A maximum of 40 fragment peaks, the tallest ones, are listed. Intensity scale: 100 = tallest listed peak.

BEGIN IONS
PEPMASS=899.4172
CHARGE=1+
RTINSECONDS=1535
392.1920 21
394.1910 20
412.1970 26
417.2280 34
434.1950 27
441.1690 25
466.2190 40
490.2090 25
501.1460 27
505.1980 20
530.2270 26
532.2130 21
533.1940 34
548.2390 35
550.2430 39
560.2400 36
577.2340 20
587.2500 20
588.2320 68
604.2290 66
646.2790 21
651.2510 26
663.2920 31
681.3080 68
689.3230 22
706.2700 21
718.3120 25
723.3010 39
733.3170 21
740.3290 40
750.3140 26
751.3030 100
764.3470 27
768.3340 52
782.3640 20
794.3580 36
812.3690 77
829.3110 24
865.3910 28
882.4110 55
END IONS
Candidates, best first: {"FANTGGGYL": "99%"}
PTMs: none
Monoisotopic mass: 898.4185 Da
Share of listed intensity explained: 38%
Backbone bonds with an ion: 4 of 8
Source protein: Schlafen family member 11 (SLFN11, Q7Z7L1)
Organism: Homo sapiens
Neutral mass: 898.410 Da
Residues the ladder does not order: F1-A2, N3-T4, G7-Y8
Annotated peaks:
751.3030,b8-NH3
588.2320,b7-NH3
681.3080,y7
768.3340,b8
466.2190,y5
740.3290,a8
548.2390,b6
663.2920,y7-H2O
434.1950,b4
530.2270,b6-H2O
750.3140,b8-H2O
587.2500,b7-H2O

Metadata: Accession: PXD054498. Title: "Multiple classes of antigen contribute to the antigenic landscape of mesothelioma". Origin (species): Homo sapiens. Conditions of this sample: material: pleural effusion cells; clinical group: epithelioid malignant pleural mesothelioma; extract: HLA class I peptides (W6/32 immunoprecipitation). The peptides were not produced by a protease digestion step. Mass spectrometer: Bruker Daltonics timsTOF series.